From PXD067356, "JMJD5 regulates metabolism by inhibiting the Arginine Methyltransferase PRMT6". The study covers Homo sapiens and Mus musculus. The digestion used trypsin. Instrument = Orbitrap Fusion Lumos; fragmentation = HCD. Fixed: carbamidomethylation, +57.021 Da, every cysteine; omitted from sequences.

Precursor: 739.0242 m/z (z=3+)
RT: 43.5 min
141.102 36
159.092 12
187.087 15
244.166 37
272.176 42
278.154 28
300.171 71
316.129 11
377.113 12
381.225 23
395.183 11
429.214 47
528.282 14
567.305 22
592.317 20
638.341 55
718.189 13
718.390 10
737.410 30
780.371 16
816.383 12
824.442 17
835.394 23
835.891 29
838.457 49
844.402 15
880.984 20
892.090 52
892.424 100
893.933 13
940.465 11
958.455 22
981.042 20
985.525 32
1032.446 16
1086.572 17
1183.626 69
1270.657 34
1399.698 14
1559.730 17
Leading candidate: LWEVQCESPTFTVAWHPK
Confidence: high
Other possibilities: none in contention
Modified residues: only the fixed ones; Molecular formula: C103H147N25O28S; Monoisotopic mass: 2214.0568 Da; Bonds covered: 15 of 17; Measured neutral mass: 2214.051 Da
Assignments: 244.166 [y2 +PK] | 381.225 [y3 +H] | 567.305 [y4 +W] | 638.341 [y5 +A] | 737.410 [y6 +V] | 838.457 [y7 +T] | 985.525 [y8 +F] | 1086.572 [y9 +T] | 1183.626 [y10 +P] | 592.317 [y10^2] | 1270.657 [y11 +S] | 1399.698 [y12 +E] | 1559.730 [y13 +C] | 780.371 [y13^2] | 844.402 [y14^2 +Q] | 893.933 [y15^2 +V] | 958.455 [y16^2 +E] | 300.171 [b2 +LW] | 429.214 [b3 +E] | 528.282 [b4 +V] | 1032.446 [b8] | 835.394 [y14-18^2] | 835.891 [y14-17^2] | 272.176 [a2] | 316.129 [int WE] | 377.113 [int CES] | 395.183 [int AWH] | 159.092 [immonium W]